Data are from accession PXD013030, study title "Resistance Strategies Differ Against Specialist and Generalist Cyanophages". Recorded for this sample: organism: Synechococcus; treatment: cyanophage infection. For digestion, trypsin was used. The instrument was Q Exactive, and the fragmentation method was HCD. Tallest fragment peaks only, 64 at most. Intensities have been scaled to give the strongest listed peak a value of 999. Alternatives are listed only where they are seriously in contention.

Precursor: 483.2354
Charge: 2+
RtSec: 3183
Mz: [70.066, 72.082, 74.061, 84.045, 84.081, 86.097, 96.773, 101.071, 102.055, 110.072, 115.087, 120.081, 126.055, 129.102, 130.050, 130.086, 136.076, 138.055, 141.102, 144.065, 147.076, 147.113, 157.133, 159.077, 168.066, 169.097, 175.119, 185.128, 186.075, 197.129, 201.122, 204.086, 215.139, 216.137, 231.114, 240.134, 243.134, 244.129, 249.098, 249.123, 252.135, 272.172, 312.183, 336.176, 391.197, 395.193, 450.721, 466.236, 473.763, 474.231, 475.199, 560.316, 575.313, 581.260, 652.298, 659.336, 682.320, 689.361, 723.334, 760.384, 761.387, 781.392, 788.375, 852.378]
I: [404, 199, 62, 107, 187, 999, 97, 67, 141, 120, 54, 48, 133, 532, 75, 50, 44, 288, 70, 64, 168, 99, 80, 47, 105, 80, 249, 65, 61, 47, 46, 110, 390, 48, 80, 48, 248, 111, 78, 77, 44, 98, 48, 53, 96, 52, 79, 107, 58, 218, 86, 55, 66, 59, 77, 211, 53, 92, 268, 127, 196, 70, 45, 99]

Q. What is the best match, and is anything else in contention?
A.
* IEAADAM[+15.9949]TK, 0.99

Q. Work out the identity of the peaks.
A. 86.097 = imm L/I; 129.102 = y1-H2O; 215.139 = a2; 723.334 = y7; 243.134 = b2; 474.231 = parent-H2O(2+); 659.336 = y7-CH4SO; 84.081 = imm K-NH3; 102.055 = imm E; 466.236 = y4; 84.045 = imm E-H2O; 147.113 = y1; 852.378 = y8; 652.298 = y6; 74.061 = imm T; 581.260 = y5; 395.193 = y3; 130.086 = y1-NH3; 788.375 = y8-CH4SO

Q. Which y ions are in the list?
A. y1, y3, y4, y5, y6, y7 and y8.